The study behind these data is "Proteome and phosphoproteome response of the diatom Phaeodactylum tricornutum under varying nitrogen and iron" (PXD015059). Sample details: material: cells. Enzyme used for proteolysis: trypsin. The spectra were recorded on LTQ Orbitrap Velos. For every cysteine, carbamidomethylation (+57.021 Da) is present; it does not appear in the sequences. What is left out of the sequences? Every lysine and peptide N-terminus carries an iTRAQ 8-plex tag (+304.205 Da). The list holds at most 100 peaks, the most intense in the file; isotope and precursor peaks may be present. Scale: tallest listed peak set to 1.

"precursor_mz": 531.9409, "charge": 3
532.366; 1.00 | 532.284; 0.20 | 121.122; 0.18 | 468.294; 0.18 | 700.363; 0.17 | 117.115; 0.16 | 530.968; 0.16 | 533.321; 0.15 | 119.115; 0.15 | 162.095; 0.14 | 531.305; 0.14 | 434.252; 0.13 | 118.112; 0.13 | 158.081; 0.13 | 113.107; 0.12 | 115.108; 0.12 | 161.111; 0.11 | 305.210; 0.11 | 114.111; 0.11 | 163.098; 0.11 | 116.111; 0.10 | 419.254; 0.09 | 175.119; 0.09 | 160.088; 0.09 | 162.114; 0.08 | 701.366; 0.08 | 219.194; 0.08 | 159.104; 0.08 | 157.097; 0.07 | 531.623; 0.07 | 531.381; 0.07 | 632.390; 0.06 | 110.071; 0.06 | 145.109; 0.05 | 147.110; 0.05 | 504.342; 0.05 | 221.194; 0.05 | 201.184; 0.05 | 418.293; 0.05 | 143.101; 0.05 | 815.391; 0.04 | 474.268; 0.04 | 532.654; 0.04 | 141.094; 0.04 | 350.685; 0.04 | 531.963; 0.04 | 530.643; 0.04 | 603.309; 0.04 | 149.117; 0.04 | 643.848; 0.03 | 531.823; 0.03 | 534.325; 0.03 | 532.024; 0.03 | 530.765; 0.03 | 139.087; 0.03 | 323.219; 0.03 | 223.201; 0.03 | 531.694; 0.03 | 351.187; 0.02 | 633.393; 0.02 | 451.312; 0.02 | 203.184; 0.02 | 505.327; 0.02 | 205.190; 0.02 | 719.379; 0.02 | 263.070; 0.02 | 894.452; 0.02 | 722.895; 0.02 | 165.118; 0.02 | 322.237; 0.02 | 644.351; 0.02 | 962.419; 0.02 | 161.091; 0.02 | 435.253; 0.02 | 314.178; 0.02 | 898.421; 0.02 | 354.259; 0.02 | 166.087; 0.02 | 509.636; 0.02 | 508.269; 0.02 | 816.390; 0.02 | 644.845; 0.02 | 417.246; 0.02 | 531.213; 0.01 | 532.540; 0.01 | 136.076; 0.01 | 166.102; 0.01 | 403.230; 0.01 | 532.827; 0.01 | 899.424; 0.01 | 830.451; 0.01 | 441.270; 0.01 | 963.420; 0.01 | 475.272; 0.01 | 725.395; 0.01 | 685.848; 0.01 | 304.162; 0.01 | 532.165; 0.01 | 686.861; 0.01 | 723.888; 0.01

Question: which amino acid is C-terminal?
R = arginine.

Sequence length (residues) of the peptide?
A total of 11 residues.

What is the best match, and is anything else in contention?
EVVM(ox)DPEAVER (prob. 99%)

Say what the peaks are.
reporter 113.107
reporter 114.111
reporter 115.108
reporter 116.111
reporter 117.115
reporter 118.112
reporter 119.115
reporter 121.122
y1 175.119
y2 304.162
cleaved tag 305.210
y6 2+ 350.685
y6 2+ iso1 351.187
y3 403.230
b1 434.252
b1 iso1 435.253
y4 474.268
y4 iso1 475.272
a2 505.327
y5 603.309
b3 632.390
b3 iso1 633.393
y6 700.363
y6 iso1 701.366
y7 815.391
y7 iso1 816.390
b5-CH4SO 830.451
b5 894.452
y8-CH4SO 898.421
y8-CH4SO iso1 899.424
y8 962.419
y8 iso1 963.420

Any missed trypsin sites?
Zero missed sites.